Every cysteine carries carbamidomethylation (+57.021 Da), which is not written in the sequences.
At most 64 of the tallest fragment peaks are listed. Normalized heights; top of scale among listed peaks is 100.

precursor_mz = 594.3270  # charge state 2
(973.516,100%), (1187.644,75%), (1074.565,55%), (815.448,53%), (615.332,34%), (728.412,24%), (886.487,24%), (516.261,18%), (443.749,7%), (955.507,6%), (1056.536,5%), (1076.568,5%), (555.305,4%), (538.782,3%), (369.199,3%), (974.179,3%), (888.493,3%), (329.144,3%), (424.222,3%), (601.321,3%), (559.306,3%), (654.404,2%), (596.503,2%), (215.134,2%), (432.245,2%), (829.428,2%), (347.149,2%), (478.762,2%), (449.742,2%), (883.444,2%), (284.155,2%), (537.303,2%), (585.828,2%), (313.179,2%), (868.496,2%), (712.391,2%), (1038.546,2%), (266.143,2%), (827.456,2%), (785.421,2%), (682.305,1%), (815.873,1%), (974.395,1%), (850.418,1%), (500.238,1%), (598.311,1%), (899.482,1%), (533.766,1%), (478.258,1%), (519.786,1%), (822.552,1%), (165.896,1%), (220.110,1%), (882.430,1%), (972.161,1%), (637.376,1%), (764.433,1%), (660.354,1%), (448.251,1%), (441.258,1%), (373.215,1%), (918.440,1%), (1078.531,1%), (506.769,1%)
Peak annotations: 284.155 = b3-H2O; 369.199 = y3; 443.749 = y8^2+; 478.258 = y9-H2O^2+; 478.762 = b9^2+; 516.261 = y4; 555.305 = b6-H2O; 598.311 = y5-NH3; 615.332 = y5; 728.412 = y6; 815.448 = y7; 886.487 = y8; 955.507 = y9-H2O; 973.516 = y9; 1074.565 = y10; 1187.644 = parent
Suggested sequence: ITSASLVFHGR
How sure: 99%
Runners-up: none
Chemical formula: C53H86N16O15
Precursor mass error: -5.4 ppm
Bonds covered: 9 of 10
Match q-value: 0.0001
From protein: ABC transporter domain-containing protein (PDIGIT_LOCUS7084, A0A9W4UFN9)
Residues: 89-99
Organism: Periconia digitata
Precursor neutral mass: 1186.639 Da
Order not shown by the fragments: G10-R11

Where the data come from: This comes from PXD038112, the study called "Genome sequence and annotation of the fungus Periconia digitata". The sample derives from Periconia digitata. Sample conditions: strain: Y3 (CNCM I-4278); material: mycelium. The protease used was trypsin. Analysis was carried out on timsTOF Pro.